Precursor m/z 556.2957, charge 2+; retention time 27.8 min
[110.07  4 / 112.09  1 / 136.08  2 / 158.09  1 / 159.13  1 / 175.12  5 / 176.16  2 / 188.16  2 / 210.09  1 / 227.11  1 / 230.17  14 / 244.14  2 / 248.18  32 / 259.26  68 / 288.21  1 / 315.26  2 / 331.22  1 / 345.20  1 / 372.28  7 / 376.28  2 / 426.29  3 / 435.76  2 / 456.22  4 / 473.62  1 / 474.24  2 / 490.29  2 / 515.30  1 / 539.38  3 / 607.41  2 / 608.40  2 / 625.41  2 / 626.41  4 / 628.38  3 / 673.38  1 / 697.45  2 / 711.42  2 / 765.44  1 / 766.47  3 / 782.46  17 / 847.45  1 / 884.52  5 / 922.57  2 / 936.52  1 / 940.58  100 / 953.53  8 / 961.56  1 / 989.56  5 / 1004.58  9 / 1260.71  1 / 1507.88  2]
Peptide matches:
  [+229.1629]-DLTGGYTR - 0.90
Monoisotopic mass: 1110.5872 Da
Precursor mass error: -9.3 ppm
Matched intensity: 7%
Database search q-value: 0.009
From protein: ABC-type transporter ATP-binding protein EcsA (ecsA, P55339)
Location: 8-15
Taxon: Bacillus subtilis
Neutral mass: 1110.577 Da
Assignments:
112.09	imm(R-NH3)
136.08	imm(Y)
158.09	y1-NH3
175.12	y1
230.17	tag ion
345.20	b1
673.38	b5

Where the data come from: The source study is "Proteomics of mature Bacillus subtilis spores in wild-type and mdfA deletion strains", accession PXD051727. Species: Bacillus subtilis PY79. Experimental condition: strain: PY79; material: mature spores; extract: high pH reversed-phase peptide fraction; fraction: 8. Proteins were subjected to digestion with trypsin. For these measurements the instrument was Orbitrap Fusion.